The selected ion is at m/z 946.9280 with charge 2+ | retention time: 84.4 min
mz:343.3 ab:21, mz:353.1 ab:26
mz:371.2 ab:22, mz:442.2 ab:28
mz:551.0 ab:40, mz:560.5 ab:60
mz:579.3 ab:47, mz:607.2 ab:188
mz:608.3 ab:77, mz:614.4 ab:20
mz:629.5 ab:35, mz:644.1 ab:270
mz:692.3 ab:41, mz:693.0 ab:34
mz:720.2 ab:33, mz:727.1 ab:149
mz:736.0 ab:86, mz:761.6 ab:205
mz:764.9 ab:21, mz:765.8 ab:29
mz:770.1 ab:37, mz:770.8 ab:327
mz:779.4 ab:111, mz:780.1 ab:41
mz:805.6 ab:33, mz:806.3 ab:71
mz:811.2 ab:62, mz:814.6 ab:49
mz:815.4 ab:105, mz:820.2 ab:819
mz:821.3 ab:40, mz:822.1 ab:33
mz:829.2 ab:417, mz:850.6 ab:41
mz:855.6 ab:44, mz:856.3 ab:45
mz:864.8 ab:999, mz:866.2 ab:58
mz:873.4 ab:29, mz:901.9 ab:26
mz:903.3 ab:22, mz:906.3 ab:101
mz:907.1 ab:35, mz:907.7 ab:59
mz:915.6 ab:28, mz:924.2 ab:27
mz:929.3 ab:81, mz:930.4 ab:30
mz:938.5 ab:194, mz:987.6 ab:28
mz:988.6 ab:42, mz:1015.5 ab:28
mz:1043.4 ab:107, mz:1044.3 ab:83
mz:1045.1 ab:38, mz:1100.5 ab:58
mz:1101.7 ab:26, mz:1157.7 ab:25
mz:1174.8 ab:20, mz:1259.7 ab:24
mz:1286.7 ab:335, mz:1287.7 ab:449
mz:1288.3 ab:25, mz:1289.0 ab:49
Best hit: (+229.16)-C(+57.02)GIC(+57.02)GEHGGEPSSVAF, almost certain
Precursor error: +1.0 ppm; Share of listed intensity explained: 44%; Observed mass: 1891.841 Da; Order taken from the database: C1-C4, G5-E6, G9-E10, P11-S13
Marked peaks:
mz:343.3 ab:21 <unassigned>, mz:353.1 ab:26 <unassigned>
mz:371.2 ab:22 <unassigned>, mz:442.2 ab:28 <unassigned>
mz:551.0 ab:40 <unassigned>, mz:560.5 ab:60 <unassigned>
mz:579.3 ab:47 <unassigned>, mz:607.2 ab:188 <y(6)>
mz:608.3 ab:77 <y(6) iso1>, mz:614.4 ab:20 <unassigned>
mz:629.5 ab:35 <unassigned>, mz:644.1 ab:270 <b(10)++>
mz:692.3 ab:41 <unassigned>, mz:693.0 ab:34 <unassigned>
mz:720.2 ab:33 <b(4)>, mz:727.1 ab:149 <unassigned>
mz:736.0 ab:86 <b(12)++ or y(7)>, mz:761.6 ab:205 <unassigned>
mz:764.9 ab:21 <unassigned>, mz:765.8 ab:29 <unassigned>
mz:770.1 ab:37 <unassigned>, mz:770.8 ab:327 <unassigned>
mz:779.4 ab:111 <b(13)++>, mz:780.1 ab:41 <unassigned>
mz:805.6 ab:33 <unassigned>, mz:806.3 ab:71 <unassigned>
mz:811.2 ab:62 <unassigned>, mz:814.6 ab:49 <unassigned>
mz:815.4 ab:105 <unassigned>, mz:820.2 ab:819 <unassigned>
mz:821.3 ab:40 <unassigned>, mz:822.1 ab:33 <unassigned>
mz:829.2 ab:417 <b(14)++>, mz:850.6 ab:41 <unassigned>
mz:855.6 ab:44 <unassigned>, mz:856.3 ab:45 <unassigned>
mz:864.8 ab:999 <b(15)++>, mz:866.2 ab:58 <unassigned>
mz:873.4 ab:29 <unassigned>, mz:901.9 ab:26 <unassigned>
mz:903.3 ab:22 <unassigned>, mz:906.3 ab:101 <b(6)>
mz:907.1 ab:35 <unassigned>, mz:907.7 ab:59 <unassigned>
mz:915.6 ab:28 <unassigned>, mz:924.2 ab:27 <unassigned>
mz:929.3 ab:81 <unassigned>, mz:930.4 ab:30 <unassigned>
mz:938.5 ab:194 <unassigned>, mz:987.6 ab:28 <y(10)>
mz:988.6 ab:42 <unassigned>, mz:1015.5 ab:28 <a(7)>
mz:1043.4 ab:107 <b(7)>, mz:1044.3 ab:83 <b(7) iso1>
mz:1045.1 ab:38 <unassigned>, mz:1100.5 ab:58 <b(8)>
mz:1101.7 ab:26 <b(8) iso1>, mz:1157.7 ab:25 <unassigned>
mz:1174.8 ab:20 <unassigned>, mz:1259.7 ab:24 <unassigned>
mz:1286.7 ab:335 <b(10)>, mz:1287.7 ab:449 <unassigned>
mz:1288.3 ab:25 <unassigned>, mz:1289.0 ab:49 <unassigned>

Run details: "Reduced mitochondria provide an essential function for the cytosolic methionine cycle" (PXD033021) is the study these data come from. The sample was prepared from Paratrimastix pyriformis. Sample details: material: cells; tmt channels: differential centrifugation subcellular fractions (LOPIT). Cleaved with trypsin. The instrument in this experiment was Orbitrap Fusion; ions were fragmented by CID. Fragment masses are of low resolution, good to about 0.5 m/z.